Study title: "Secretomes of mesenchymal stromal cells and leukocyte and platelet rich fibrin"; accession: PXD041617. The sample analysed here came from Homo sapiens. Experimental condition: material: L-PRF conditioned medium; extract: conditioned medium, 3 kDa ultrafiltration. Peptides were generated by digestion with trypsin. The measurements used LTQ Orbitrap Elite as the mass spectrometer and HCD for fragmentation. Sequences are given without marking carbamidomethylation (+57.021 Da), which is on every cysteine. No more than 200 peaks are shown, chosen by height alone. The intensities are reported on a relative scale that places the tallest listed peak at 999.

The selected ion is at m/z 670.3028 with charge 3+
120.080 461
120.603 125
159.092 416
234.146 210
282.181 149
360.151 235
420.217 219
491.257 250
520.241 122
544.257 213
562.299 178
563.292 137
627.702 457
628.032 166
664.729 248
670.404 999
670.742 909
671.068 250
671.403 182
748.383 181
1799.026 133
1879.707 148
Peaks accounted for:
234.146  y2 +SK
420.217  y3 +W
491.257  y4 +A
562.299  y5 +A
748.383  y6 +W
544.257  b5
282.181  b3-18
360.151  DPF internal
120.080  imm F
159.092  imm W
Likeliest peptide: VSIEDPFDQDDWAAWSK
How sure: fairly high, 90%
Competing matches: none found
PTMs: none | Elemental formula: C91H125N21O31 | Organism: Homo sapiens